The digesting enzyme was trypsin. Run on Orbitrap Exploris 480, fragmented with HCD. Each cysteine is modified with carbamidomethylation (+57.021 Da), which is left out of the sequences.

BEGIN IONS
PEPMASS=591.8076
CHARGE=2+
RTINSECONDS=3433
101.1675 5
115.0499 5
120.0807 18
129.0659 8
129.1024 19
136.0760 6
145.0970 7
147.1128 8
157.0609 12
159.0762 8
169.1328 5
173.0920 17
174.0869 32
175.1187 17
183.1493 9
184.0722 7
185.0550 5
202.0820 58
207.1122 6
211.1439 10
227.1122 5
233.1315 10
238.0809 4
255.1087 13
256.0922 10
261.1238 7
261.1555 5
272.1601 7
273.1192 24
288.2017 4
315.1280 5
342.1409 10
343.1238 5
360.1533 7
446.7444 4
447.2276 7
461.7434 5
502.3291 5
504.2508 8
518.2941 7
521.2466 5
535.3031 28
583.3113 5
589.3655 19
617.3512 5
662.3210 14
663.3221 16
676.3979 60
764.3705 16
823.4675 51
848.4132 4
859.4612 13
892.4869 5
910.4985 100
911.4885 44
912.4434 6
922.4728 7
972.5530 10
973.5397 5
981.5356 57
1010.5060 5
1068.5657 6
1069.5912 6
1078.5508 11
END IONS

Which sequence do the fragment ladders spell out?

The precursor appears at m/z 591.8076 with charge 2+; its neutral mass is 1181.601 Da.

y series, read from the C-terminus, beginning at water plus a proton (19.018):
y1 175.1187: +156.1009 = R
y2 288.2017: +113.0830 = L/I
y4 502.3291: +214.1274 = a gap (could be L/I + T, in either order)
y5 589.3655: +87.0364 = S
y6 676.3979: +87.0324 = S
y7 823.4675: +147.0696 = F
y8 910.4985: +87.0310 = S
y9 981.5356: +71.0371 = A
y10 1068.5657: +87.0301 = S
What remains between the final y ion and the whole peptide (MH+)? 114.04 = N

b series, reading in from the N-terminus, initial value a proton (1.007):
b2 202.0820: +201.0747 = a gap (could be N + S, in either order)
b3 273.1192: +71.0372 = A
b4 360.1533: +87.0341 = S

Result: NSASFSS<gap 214.1274>LR, incomplete where a mass is shown. L = Leu or Ile.

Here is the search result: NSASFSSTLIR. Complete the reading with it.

214.1274 Da is TL, whose residues add up to 214.132.
Peptide mass: 1181.604 Da (calculated).

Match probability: 99%
Annotation:
120.08,imm(F)
159.08,internal-SA
174.09,a2
175.12,y1
184.07,b2-18
185.06,b2-17
202.08,b2
255.11,b3-18
256.09,b3-17
273.12,b3
288.20,y2
342.14,b4-18
343.12,b4-17
360.15,b4
446.74,y8-18^2+
502.33,y4
589.37,y5
676.40,y6
823.47,y7
892.49,y8-18
910.50,y8
981.54,y9
1068.57,y10